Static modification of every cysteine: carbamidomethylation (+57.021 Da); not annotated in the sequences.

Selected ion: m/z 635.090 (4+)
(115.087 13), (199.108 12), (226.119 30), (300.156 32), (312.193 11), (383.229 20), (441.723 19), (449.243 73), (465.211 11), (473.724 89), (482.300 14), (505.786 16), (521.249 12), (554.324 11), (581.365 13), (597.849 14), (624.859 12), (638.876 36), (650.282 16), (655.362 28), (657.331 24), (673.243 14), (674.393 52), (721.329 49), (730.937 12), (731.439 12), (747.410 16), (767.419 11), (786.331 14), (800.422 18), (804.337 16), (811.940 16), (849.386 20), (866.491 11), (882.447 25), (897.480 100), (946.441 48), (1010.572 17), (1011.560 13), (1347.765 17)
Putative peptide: PTLAVVGFIHALGAIMPQAEM[Oxidation]QAR
Confidence in the match: confident
Modifications: oxidation on M21 | Chemical formula: C113H185N31O31S2 | Theoretical neutral mass: 2536.3294 Da | Explained intensity: 53% | Backbone bonds with an ion: 12 of 23 | Observed mass: 2536.331 Da
Identified fragments: y4 (521.249), y6 (721.329), y7 (849.386), y8 (946.441), y8^2 (473.724), b2 (199.108), b3 (312.193), b4 (383.229), b5 (482.300), b6 (581.365), b13^2 (638.876), b14 (1347.765), b14^2 (674.393), b15^2 (730.937), y6-CH4SO (657.331), y8-CH4SO (882.447), y8-CH4SO^2 (441.723), y8-NH3^2 (465.211), internal PQ (226.119), b15^2 isotope (731.439)

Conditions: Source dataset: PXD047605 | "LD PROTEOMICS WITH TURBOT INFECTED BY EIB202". The biological source of the sample is Scophthalmus maximus. Recorded for this sample: material: liver lipid droplets; time: 48 hours post-injection; treatment: PBS injection (control). Cleavage enzyme: trypsin. The measurements used Q Exactive HF as the mass spectrometer and HCD for fragmentation.